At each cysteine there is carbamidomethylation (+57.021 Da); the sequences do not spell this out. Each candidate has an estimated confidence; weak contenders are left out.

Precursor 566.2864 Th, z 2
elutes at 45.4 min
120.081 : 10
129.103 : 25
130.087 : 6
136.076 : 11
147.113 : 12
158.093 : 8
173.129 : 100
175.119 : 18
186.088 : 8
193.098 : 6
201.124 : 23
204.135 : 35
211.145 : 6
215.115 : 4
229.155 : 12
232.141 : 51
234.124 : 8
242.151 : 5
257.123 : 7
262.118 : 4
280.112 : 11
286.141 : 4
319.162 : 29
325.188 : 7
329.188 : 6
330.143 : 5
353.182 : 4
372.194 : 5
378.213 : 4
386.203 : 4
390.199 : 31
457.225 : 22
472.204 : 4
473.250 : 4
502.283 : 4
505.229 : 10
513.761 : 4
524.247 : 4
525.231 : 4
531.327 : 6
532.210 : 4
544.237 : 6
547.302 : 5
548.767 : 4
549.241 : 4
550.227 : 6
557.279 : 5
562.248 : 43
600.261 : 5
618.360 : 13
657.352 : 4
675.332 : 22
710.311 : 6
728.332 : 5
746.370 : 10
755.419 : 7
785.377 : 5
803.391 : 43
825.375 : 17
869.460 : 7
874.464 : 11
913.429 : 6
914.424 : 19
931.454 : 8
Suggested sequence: SLQGALGDAN(+0.98)GK (prob. 0.99)
Chemical formula: C46H78N14O19
Monoisotopic mass: 1130.5568 Da
Error: +1.3 ppm
Intensity explained: 62%
Backbone bonds with an ion: 10 of 11
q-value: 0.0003
From protein: Apolipophorin-III (692632, A0A8R2R2W4)
Organism: Bombyx mori
Residues the ladder does not order: S1-L2
Peak assignments: 129.103 y1-H2O; 130.087 y1-NH3; 147.113 y1; 158.093 internal QG-CO; 173.129 a2; 186.088 internal QG; 201.124 b2; 204.135 y2; 242.151 internal LQ; 257.123 internal QGA; 286.141 internal LGD; 319.162 y3; 386.203 b4; 390.199 y4; 457.225 y10-H2O++; 505.229 y5; 513.761 y11-H2O++; 544.237 y6-H2O; 557.279 parent-H2O++; 562.248 y6; 675.332 y7; 746.370 y8; 785.377 y9-H2O; 803.391 y9; 914.424 y10-NH3; 931.454 y10

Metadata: Sample species: Bombyx mori. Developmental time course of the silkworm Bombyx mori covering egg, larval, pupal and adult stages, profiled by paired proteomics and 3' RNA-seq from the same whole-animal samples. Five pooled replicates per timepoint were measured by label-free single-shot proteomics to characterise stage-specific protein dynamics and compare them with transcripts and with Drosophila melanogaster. The sample: material: whole animal; time: pupa, day 3 post-pupation; stage: pupa. Enzyme: trypsin. Spectra were recorded on Orbitrap Exploris 480 using HCD fragmentation.